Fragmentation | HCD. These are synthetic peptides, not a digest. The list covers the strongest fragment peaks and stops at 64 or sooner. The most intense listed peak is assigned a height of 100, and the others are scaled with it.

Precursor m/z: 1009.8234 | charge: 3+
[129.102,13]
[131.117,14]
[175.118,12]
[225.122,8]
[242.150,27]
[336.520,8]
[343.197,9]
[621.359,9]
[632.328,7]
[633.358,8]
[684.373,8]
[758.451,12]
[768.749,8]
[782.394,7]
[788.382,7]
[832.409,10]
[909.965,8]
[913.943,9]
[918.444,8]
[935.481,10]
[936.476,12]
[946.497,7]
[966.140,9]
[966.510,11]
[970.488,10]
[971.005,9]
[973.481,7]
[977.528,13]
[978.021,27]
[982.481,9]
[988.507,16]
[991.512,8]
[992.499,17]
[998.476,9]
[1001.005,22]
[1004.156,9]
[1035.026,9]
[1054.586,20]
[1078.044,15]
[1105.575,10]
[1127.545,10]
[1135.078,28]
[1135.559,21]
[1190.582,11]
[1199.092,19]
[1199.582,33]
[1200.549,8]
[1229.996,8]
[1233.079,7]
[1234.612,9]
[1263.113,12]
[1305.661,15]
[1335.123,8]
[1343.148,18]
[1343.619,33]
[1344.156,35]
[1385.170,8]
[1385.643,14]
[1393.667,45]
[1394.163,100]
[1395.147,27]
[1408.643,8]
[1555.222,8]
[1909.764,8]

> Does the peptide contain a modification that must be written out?
Yes (carbamidomethylation on C4).

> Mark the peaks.
175.12 → y1
225.12 → b2-NH3
242.15 → b2
343.20 → b3
832.41 → y14++
913.94 → y15++
918.44 → y7-NH3
935.48 → y7
970.49 → y16++
1004.16 → prec-NH3+++
1078.04 → y18++
1105.58 → y9
1135.08 → y19++
1190.58 → y20-NH3++
1199.09 → y20++
1234.61 → y10
1263.11 → y21++
1305.66 → y11
1343.15 → y22++
1385.17 → y23-NH3++
1393.67 → y23++
1394.16 → y23++ isotope

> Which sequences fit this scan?
LQTC[Carbamidomethyl]QQNSQIYRAMAEGLWEQGFLR (high)

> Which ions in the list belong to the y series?
y1, y7, y9, y10, y11, y14, y15, y16, y18, y19, y20, y21, y22 and y23.

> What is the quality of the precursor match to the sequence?
Referenced to the computed m/z of 1009.8236, the error is -0.2 ppm.

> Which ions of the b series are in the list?
b2 and b3.

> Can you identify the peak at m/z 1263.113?
m/z 1263.113 corresponds to y21++, i.e. the last 21 residues (QQNSQIYRAMAEGLWEQGFLR), charge 2+.